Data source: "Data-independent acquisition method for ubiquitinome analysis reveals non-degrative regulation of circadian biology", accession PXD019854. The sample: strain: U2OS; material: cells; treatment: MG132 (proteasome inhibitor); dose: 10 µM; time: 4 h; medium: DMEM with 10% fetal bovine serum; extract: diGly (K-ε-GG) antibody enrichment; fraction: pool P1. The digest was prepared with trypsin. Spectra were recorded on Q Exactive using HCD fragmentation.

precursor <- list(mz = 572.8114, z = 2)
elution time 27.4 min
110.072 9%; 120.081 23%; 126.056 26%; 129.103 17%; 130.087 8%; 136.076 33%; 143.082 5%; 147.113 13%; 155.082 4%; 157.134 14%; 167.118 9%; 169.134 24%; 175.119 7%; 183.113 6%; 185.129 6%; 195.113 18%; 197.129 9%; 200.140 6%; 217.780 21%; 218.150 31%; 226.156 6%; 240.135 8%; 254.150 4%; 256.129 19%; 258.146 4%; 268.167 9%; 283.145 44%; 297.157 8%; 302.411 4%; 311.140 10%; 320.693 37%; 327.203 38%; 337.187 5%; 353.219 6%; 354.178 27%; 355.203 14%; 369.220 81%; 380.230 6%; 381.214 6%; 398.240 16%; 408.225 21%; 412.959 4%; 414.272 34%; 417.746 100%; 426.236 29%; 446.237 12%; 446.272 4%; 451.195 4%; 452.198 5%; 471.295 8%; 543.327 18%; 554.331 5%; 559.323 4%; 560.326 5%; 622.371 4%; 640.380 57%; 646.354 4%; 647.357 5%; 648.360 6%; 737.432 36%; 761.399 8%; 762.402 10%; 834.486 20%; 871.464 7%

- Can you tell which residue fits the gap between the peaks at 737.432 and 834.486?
  The difference is 97.054, which corresponds to proline (P), residue mass 97.053.

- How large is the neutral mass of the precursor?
  1143.608 Da, the result of (m/z minus 1.00728) times 2.

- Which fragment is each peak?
  y(7)^2	417.75
y(6)^2	369.22
y(5)	640.38
a(2)	283.15
y(5)^2	320.69
y(6)	737.43
Y immonium	136.08
F immonium	120.08
y(7)	834.49
y(4)	543.33
internal PP	195.11
y(1)-H2O	129.10
y(1)	147.11
b(2)	311.14
internal PP-CO	167.12
y(1)-NH3	130.09
y(3)	446.27

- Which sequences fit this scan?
  FYPPPPK[GG]GK
Chance of being right: 0.99

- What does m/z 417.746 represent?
  m/z 417.746 is identified as y(7)^2, representing the last 7 residues (PPPPKGK), charge 2+.

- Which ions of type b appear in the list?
  b2.

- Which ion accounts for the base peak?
  The ion at m/z 417.746 is y(7)^2, corresponding to the last 7 residues (PPPPKGK), charge 2+.

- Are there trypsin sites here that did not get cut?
  The peptide contains none.